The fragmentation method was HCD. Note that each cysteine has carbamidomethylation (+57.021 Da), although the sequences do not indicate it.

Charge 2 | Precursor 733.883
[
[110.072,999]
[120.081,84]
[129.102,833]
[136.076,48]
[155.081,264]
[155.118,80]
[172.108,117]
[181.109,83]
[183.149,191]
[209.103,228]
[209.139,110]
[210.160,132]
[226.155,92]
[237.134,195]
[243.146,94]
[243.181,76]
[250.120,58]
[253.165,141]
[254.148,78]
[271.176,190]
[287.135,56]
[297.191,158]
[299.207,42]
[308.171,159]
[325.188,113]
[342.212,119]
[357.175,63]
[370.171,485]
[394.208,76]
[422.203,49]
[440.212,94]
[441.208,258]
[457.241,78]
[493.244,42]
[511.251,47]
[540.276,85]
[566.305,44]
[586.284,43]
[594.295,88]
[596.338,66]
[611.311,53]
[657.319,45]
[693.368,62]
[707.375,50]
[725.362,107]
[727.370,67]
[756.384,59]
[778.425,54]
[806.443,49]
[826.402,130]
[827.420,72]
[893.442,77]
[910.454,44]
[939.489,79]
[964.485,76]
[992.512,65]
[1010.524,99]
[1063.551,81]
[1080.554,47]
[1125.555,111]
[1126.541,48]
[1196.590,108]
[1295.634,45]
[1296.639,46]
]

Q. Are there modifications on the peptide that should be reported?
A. Yes, modified as follows: carbamylation on the N-terminus.

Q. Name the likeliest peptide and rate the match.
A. [Carbamyl]-KVADALTNAVAHVD
Confidence in the match: almost certain
Close rivals: none

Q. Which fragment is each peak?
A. immonium H = 110.072, b1 = 172.108, internal-AH-CO = 181.109, internal-AH = 209.103, internal-HV-CO = 209.139, internal-HV = 237.134, a2 = 243.181, b2-H2O = 253.165, b2-NH3 = 254.148, b2 = 271.176, internal-TNA = 287.135, internal-VAH = 308.171, b3-NH3 = 325.188, b3 = 342.212, internal-VADA = 357.175, y3 = 370.171, b4-NH3 = 440.212, y4 = 441.208, b4 = 457.241, b5-NH3 = 511.251, y5 = 540.276, y6 = 611.311, y7 = 725.362, y8 = 826.402, b9-NH3 = 910.454, y9 = 939.489, y10-H2O = 992.512, y10 = 1010.524, y11 = 1125.555, y12 = 1196.590

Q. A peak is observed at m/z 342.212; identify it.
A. The ion observed at m/z 342.212 is b3. It represents the first 3 residues (KVA), charge 1+.

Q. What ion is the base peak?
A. Ion immonium H is the peak at m/z 110.072: the immonium ion of histidine.

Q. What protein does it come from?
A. Hemoglobin subunit alpha (HBA1, P69905), residues 62 to 75.

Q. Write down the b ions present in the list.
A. b1, b2, b3 and b4.